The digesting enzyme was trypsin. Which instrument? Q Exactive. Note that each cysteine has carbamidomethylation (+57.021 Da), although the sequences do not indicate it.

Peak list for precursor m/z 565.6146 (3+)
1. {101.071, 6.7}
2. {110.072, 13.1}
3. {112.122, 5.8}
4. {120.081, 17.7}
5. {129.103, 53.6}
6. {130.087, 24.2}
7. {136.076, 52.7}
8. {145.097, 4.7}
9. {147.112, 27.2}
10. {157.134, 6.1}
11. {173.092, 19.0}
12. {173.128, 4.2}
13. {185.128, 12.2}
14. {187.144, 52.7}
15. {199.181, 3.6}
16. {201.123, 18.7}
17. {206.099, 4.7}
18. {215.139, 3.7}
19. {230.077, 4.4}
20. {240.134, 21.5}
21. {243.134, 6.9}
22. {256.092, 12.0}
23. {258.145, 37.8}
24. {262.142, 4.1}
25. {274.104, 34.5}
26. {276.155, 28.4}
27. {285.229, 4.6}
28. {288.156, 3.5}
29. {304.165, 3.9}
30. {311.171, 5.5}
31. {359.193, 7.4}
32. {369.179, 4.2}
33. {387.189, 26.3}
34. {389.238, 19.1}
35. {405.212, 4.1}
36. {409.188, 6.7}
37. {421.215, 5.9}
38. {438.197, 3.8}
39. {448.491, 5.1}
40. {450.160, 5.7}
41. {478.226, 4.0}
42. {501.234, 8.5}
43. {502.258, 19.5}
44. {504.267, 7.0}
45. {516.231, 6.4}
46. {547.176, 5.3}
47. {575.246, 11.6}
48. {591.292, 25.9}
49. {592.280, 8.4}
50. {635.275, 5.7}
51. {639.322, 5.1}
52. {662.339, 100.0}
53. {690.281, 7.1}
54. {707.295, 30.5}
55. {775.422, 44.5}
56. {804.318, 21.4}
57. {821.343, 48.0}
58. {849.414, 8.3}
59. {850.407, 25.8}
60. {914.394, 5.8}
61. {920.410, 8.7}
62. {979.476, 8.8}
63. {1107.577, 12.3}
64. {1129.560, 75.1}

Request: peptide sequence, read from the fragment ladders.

The precursor has m/z 565.6146 and charge 3+, which gives a neutral mass of 1693.822 Da.

y series, reading in from the C-terminus, initial value water plus a proton (19.018):
y1 147.112: +128.094 = K
y2 276.155: +129.043 = E
y3 389.238: +113.083 = L/I
y4 504.267: +115.029 = D
y5 591.292: +87.025 = S
y6 662.339: +71.047 = A
y7 775.422: +113.083 = L/I
The last y ion falls 919.41 short of MH+, which corresponds to an unread stretch

The b ions, taken from the N-terminus, build up from a proton (1.007):
b2 258.145: +257.138 = a gap that could be E + K, or R + T
b3 421.215: +163.070 = Y
b4 478.226: +57.011 = G
b5 592.280: +114.054 = N
b6 707.295: +115.015 = D
b7 821.343: +114.048 = N
b8 920.410: +99.067 = V

Reading, N- to C-terminus: (257.138 Da)YGNDNVLASDLEK (unresolved stretches are given as masses). Any L could be I.

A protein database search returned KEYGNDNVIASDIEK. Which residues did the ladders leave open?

The gap of 257.138 is KE, calculated 257.138.
Peptide mass: 1693.816 Da (calculated).

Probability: 99%
Ion assignments: 147.112 is y_1; 276.155 is y_2; 389.238 is y_3; 504.267 is y_4; 591.292 is y_5; 662.339 is y_6; 775.422 is y_7; 258.145 is b_2; 421.215 is b_3; 478.226 is b_4; 592.280 is b_5; 707.295 is b_6; 821.343 is b_7; 920.410 is b_8; 129.103 is y_1-H2O; 130.087 is y_1-NH3; 240.134 is b_2-H2O; 575.246 is b_5-NH3; 690.281 is b_6-NH3; 804.318 is b_7-NH3; 157.134 is int IA-CO; 185.128 is int IA; 215.139 is int IE-CO; 230.077 is int ND; 243.134 is int IE; 256.092 is int ASD-H2O; 274.104 is int ASD; 387.189 is int IASD; 450.160 is int YGND; 136.076 is Y immonium